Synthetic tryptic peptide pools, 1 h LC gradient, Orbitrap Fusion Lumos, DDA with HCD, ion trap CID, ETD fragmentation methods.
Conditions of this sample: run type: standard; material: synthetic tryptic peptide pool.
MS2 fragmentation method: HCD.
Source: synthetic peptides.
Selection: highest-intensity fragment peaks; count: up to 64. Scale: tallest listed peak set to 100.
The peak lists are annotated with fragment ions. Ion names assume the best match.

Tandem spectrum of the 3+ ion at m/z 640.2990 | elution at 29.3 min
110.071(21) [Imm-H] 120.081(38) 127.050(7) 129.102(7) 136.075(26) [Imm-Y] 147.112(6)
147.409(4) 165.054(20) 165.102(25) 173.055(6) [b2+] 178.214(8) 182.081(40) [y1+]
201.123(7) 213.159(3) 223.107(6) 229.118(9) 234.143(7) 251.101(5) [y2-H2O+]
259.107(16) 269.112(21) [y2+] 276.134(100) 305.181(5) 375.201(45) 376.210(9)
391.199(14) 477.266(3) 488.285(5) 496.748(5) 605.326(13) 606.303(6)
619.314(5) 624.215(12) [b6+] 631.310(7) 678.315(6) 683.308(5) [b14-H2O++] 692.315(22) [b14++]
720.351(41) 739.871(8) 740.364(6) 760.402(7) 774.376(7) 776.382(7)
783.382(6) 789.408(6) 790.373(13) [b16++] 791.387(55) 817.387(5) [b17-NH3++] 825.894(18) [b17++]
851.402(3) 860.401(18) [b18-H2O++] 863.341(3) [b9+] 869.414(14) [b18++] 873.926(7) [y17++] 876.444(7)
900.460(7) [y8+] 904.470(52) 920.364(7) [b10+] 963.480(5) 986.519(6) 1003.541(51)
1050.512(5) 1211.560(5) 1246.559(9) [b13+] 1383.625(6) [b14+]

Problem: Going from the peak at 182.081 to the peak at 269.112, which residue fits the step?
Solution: The residue matching the gap of 87.031 is serine (S), residue mass 87.032.

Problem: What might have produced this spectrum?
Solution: GDGPC(+57.02)HPAAGVNIHPVASY - 0.99

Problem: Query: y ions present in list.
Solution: y1, y2, y8 and y17.